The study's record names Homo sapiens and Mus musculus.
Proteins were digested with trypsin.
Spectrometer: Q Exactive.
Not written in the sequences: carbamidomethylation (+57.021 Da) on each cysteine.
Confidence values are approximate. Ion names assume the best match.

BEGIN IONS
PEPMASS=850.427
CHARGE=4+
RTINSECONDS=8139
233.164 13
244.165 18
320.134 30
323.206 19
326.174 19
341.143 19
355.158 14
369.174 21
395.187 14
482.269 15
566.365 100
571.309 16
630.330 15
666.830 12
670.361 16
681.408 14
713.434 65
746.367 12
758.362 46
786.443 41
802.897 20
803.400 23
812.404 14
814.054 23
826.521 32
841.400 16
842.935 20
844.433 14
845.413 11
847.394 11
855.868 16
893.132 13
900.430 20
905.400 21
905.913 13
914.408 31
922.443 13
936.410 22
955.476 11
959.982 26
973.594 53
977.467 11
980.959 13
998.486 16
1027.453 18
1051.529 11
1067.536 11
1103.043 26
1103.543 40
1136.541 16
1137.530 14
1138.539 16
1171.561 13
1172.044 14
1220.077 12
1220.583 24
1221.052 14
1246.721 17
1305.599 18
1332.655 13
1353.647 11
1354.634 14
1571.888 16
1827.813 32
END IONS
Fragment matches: no assignments
Peptide matches: unidentified
Neutral mass: 3397.679 Da